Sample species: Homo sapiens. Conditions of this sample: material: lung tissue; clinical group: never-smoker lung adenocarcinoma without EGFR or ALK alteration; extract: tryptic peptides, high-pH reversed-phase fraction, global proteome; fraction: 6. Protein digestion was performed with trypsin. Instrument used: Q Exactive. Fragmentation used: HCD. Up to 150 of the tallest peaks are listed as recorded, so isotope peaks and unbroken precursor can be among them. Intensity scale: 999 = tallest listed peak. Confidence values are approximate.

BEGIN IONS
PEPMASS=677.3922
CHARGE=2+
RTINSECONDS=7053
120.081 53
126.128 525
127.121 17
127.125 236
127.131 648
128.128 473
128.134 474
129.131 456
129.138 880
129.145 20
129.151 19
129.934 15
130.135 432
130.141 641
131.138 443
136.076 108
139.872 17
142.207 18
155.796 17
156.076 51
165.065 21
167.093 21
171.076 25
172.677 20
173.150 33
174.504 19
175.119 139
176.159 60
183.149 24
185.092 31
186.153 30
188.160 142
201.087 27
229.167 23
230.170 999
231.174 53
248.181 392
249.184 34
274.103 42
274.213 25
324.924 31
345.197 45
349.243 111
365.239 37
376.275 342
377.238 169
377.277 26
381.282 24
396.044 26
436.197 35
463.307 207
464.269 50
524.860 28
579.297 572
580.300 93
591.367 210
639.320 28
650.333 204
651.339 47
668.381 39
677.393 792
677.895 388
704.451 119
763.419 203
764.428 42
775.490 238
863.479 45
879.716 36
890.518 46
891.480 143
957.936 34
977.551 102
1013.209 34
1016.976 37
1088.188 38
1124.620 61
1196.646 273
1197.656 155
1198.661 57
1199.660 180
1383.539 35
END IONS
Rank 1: (tmt)-FSDAIQSK(tmt) - high, 99%
PTMs: a TMT 6/10/11-plex tag on the N-terminus and a TMT 6/10/11-plex tag on K8
Chemical formula: C55[13C]8H102N12[15N]2O18
Calculated monoisotopic mass: 1352.7706 Da
Organism: Homo sapiens
Order taken from the database: none
Annotation:
  230.170 cleaved tag
  129.138 tag reporter
  677.393 precursor++
  127.131 tag reporter
  130.141 tag reporter
  579.297 b3
  126.128 tag reporter
  128.134 tag reporter
  128.128 tag reporter
  129.131 tag reporter
  131.138 tag reporter
  130.135 tag reporter
  677.895 precursor++ M+1
  376.275 y1
  775.490 y5
  127.125 tag reporter
  591.367 y3
  463.307 y2
  650.333 b4
  763.419 b5
  377.238 b1
  891.480 b6
  704.451 y4
  349.243 a1
  977.551 y7
  580.300 b3 M+1
  120.081 immonium F
  231.174 cleaved tag M+1
  464.269 b2
  651.339 b4 M+1
  890.518 y6
  863.479 a6
  274.103 int(SDA)
  764.428 b5 M+1
  668.381 precursor-H2O++
  377.277 y1 M+1
  129.145 tag reporter
  127.121 tag reporter